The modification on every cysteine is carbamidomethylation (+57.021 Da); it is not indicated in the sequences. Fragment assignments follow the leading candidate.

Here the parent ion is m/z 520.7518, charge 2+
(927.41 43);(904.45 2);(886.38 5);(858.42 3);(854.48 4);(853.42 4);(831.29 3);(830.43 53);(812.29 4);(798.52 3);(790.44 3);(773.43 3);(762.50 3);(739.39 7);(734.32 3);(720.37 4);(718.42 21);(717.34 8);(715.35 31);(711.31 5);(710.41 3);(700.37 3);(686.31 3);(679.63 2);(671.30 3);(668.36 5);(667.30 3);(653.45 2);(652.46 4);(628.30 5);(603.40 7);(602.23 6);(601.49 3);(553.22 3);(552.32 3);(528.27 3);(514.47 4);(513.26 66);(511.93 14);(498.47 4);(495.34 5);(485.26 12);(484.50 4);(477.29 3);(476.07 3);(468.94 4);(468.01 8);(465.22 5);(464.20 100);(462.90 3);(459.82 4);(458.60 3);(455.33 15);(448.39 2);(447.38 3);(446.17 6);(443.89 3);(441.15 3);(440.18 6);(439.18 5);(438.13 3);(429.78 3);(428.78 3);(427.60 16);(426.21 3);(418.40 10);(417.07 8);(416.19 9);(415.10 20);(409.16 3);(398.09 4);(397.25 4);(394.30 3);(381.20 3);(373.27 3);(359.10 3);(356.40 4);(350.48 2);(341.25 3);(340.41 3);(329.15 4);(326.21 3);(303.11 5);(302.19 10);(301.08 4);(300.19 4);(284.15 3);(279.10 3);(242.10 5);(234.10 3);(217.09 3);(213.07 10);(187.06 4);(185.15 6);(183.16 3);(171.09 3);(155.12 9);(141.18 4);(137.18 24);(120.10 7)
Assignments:
155.12: y1
242.10: y2
329.15: y3
416.19: y4
513.26: y5
628.30: y6
715.35: y7
830.43: y8
927.41: y9
464.20: y9^2+
326.21: b3
528.27: b5
886.38: b9
137.18: y1-H2O
455.33: y9-H2O^2+
183.16: a2
511.93: parent-H2O^2+
831.29: y8 isotope
Possible identities:
1. IPDSDPSSSK(+8) (prob. 0.99)
Molecular formula: C36[13C]6H69N9[15N]2O19
Calculated mass: 1039.4913 Da
Matched intensity: 50%
Bonds covered: 9 of 9
Source protein: Squalene synthase (FDFT1, P37268)
Protein's organism: Homo sapiens
Neutral mass: 1039.489 Da
Order taken from the database: none

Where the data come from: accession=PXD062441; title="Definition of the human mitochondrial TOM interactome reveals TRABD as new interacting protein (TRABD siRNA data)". The sample originates from Homo sapiens. Proteolysis was carried out with trypsin. Measured on Orbitrap Ascend (HCD). MS2 resolution: low (0.5 m/z tolerance).